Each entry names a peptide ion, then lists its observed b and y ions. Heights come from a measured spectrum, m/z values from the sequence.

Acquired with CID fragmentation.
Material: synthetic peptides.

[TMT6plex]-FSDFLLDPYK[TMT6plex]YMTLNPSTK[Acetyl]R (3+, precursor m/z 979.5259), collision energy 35
345.224[10] y2
377.239[30] b1
579.298[80] b3
630.357[40] y5
726.366[30] b4
744.400[40] y6
805.450[50] y11^2
839.450[60] b5
842.971[20] b10^2
857.484[50] y7
886.982[30] y12^2
924.503[50] b11^2
935.508[999] y13^2
952.534[120] b6
958.532[130] y8
990.023[10] b12^2
993.022[10] y14^2
1040.547[30] b13^2
1049.564[20] y15^2
1067.561[410] b7
1089.572[40] y9
1097.089[20] b14^2
1106.106[20] y16^2
1154.110[20] b15^2
1179.640[90] y17^2
1202.637[10] b16^2
1252.635[30] y10
1280.670[40] y19^2
1296.677[20] b18^2
1381.729[20] b19^2

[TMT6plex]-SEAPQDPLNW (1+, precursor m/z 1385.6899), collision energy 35
446.245[70] b2
517.282[100] b3
529.277[20] y4
742.393[50] b5
857.420[999] b6
869.415[90] y7
940.452[40] y8
1067.557[70] b8
1181.600[170] b9

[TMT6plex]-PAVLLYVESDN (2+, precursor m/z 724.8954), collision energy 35
248.088[56] y2
335.120[135] y3
398.260[79] b2
464.162[326] y4
497.328[337] b3
563.231[438] y5
610.413[763] b4
839.378[135] y7
886.560[864] b6
952.462[191] y8
985.628[999] b7
1051.531[45] y9
1114.671[348] b8
1201.703[112] b9
1316.730[101] b10

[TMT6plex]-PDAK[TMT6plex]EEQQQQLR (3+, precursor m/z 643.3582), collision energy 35
288.203[22] y2
416.262[22] y3
435.776[143] b4^2
442.250[670] b2
500.297[241] b5^2
513.287[33] b3
544.320[55] y4
564.819[329] b6^2
628.848[209] b7^2
672.379[55] y5
692.877[263] b8^2
708.394[55] y9^2
743.912[999] y10^2
756.907[307] b9^2
800.437[176] y6
801.426[154] y11^2
820.936[384] b10^2
870.545[11] b4
877.478[483] b11^2
929.480[110] y7
1058.522[44] y8
1128.630[22] b6